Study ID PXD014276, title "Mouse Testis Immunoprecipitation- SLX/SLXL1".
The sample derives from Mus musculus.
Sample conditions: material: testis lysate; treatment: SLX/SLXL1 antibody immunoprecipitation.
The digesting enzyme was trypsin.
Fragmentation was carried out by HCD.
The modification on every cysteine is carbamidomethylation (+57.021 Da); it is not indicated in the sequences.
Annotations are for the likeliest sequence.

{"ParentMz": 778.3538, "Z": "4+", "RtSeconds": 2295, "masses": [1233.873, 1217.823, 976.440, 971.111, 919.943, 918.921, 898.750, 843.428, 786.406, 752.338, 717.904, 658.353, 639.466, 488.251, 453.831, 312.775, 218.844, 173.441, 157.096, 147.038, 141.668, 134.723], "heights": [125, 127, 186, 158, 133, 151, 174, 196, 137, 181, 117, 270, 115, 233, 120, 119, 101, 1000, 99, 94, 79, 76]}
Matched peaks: a2+ 157.10, y4+ 488.25, y6+ 658.35, y7+ 786.41, y8+ 843.43, y16++ 918.92, y17++ 976.44
Candidate peptides:
1. SPSEGPHQGPGQDHEREEQGQGQGLSPER - low, 60%
Observed mass: 3109.386 Da